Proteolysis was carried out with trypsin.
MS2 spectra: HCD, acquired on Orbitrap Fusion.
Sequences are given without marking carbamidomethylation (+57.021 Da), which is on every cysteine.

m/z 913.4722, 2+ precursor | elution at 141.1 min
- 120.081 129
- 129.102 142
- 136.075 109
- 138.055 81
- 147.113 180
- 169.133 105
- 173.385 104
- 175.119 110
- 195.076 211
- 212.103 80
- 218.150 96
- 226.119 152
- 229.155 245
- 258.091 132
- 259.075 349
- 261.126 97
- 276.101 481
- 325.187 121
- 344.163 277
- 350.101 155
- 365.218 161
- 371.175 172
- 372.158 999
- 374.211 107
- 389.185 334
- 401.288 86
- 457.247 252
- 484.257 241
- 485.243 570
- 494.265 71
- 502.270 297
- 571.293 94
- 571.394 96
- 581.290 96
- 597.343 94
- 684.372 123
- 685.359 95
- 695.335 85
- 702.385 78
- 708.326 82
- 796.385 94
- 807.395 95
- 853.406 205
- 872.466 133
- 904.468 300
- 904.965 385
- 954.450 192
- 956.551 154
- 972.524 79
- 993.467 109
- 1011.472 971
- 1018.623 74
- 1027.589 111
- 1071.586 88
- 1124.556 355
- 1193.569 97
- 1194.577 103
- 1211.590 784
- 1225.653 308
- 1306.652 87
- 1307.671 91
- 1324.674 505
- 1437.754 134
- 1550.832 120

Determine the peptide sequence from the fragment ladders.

A neutral mass of 1824.930 Da follows from the precursor at m/z 913.4722 with charge 2+.

y-ion ladder, read starting at the C-terminus, from H2O plus a proton (19.018):
y1 147.113: +128.095 = K
y2 218.150: +71.037 = A
y3 365.218: +147.068 = F
y4 494.265: +129.047 = E
y5 581.290: +87.025 = S
y6 695.335: +114.045 = N
y7 796.385: +101.050 = T
y8 853.406: +57.021 = G
y9 954.450: +101.044 = T
y10 1011.472: +57.022 = G
y11 1124.556: +113.084 = L/I
y12 1211.590: +87.034 = S
y13 1324.674: +113.084 = L/I
y14 1437.754: +113.080 = L/I
y15 1550.832: +113.078 = L/I
From the final y ion to the full peptide (MH+): 275.11 = tentatively M(+15.99) + Q, order unknown

b series (read from the N-terminus; start 1.007, a proton):
b2 276.101: +275.094 = tentatively M(+15.99) + Q, order unknown
b3 389.185: +113.084 = L/I
b4 502.270: +113.085 = L/I
b6 702.385: +200.115 = tentatively L/I + S, or T + V, order unknown

Partial sequence: <gap 275.094>LLLSLGTGTNSEFAK. Any L could be I.

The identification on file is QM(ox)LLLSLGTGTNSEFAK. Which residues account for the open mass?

QM(ox) accounts for the 275.094 gap (calc. 275.094).
Whole peptide: calculated 1824.929 Da, measured 1824.930.

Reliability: near certain
Explained peaks: 147.113 is y1, 218.150 is y2, 365.218 is y3, 494.265 is y4, 581.290 is y5, 695.335 is y6, 796.385 is y7, 853.406 is y8, 954.450 is y9, 1011.472 is y10, 1124.556 is y11, 1211.590 is y12, 1324.674 is y13, 1437.754 is y14, 1550.832 is y15, 276.101 is b2, 389.185 is b3, 502.270 is b4, 702.385 is b6, 129.102 is y1-H2O, 993.467 is y10-H2O, 1193.569 is y12-H2O, 1306.652 is y13-H2O, 212.103 is b2-CH4SO, 258.091 is b2-H2O, 259.075 is b2-NH3, 325.187 is b3-CH4SO, 371.175 is b3-H2O, 372.158 is b3-NH3, 484.257 is b4-H2O, 485.243 is b4-NH3, 597.343 is b5-H2O, 684.372 is b6-H2O, 685.359 is b6-NH3, 904.468 is precursor-H2O(2+), 904.965 is precursor-NH3(2+), 261.126 is int M(ox)L, 374.211 is int M(ox)LL, 120.081 is imm(F), 1194.577 is y12-H2O 13C